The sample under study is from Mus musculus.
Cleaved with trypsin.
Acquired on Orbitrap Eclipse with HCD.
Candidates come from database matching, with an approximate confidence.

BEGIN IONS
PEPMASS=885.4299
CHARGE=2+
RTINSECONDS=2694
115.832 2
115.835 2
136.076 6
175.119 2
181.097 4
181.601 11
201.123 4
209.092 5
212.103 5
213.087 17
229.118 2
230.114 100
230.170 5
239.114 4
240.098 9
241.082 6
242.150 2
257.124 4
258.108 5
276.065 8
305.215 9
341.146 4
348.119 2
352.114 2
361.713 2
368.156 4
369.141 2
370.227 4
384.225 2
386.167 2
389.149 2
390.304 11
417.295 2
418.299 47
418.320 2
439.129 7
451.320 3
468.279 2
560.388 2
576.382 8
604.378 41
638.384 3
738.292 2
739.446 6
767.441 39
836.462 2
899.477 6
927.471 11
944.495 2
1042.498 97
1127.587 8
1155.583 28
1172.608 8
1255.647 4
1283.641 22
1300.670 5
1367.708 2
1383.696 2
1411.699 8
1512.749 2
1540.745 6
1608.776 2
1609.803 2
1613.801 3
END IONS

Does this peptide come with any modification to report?
Yes, report a TMTpro tag on the N-terminus and carbamidomethylation on C4.

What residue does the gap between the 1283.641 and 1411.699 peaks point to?
The distance between the peaks is 128.058, which fits the residue mass of glutamine (Q), 128.059.

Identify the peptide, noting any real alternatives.
(+304.21)-LWYC(+57.02)DLQQEPN
Assignment confidence: 99%
Could also be: none

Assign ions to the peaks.
230.114: y2 +PN | 418.299: b1 +(+304.21)-L | 604.378: b2 +W | 767.441: b3 +Y | 927.471: b4 +C(+57.02) | 1042.498: b5 +D | 1155.583: b6 +L | 1283.641: b7 +Q | 1411.699: b8 +Q | 1540.745: b9 +E | 212.103: y2-H2O | 213.087: y2-NH3 | 341.146: y3-H2O | 390.304: a1 | 576.382: a2 | 739.446: a3 | 899.477: a4 | 1127.587: a6 | 1255.647: a7 | 1383.696: a8 | 1512.749: a9 | 201.123: int(DL-CO) | 229.118: int(DL) | 240.098: int(QE-H2O) | 242.150: int(LQ) | 257.124: int(QQ) | 258.108: int(QE) | 276.065: int(C(+57.02)D) | 368.156: int(QQE-H2O) | 386.167: int(QQE) | 389.149: int(C(+57.02)DL) | 439.129: int(YC(+57.02)D) | 136.076: immonium Y | 305.215: intact tag

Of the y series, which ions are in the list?
y2.

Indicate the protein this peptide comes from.
Prolyl endopeptidase (Prep, Q9QUR6), residues 261 to 271.

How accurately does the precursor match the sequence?
Calculated m/z 885.4280 implies an error of +2.1 ppm.

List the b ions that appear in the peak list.
b1, b2, b3, b4, b5, b6, b7, b8 and b9.